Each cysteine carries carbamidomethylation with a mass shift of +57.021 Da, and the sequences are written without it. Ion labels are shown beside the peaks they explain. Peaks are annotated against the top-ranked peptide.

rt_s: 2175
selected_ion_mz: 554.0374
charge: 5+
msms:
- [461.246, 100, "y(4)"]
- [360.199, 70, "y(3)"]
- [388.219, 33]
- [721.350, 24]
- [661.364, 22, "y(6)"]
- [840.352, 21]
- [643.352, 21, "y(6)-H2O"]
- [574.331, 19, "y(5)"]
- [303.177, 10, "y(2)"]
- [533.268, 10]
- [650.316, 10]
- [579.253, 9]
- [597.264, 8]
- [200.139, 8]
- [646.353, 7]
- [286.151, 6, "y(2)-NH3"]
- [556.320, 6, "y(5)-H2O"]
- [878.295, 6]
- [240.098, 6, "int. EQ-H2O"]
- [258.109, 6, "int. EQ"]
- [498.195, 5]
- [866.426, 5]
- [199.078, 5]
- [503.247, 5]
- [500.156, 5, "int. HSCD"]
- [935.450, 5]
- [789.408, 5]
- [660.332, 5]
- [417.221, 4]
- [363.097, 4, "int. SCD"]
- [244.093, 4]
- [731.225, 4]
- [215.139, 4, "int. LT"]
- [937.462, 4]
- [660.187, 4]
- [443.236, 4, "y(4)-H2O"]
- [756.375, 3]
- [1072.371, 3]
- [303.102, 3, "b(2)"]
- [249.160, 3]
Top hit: (+42.01)-MEQEHHTGHFACHSCDVSLTGQR
Match probability: 0.90
Competing matches: n/a
Modified residues: acetylation on the N-terminus
Formula: C112H168N38O39S3
Calculated mass: 2765.1493 Da
Precursor error: +0.5 ppm
Cleavages seen: 6 of 22
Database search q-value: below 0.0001

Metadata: Origin (species): Schistosoma mansoni. Recorded for this sample: material: esophageal fragment; time: adult, 45 days after mouse infection. Proteins were proteolysed with trypsin.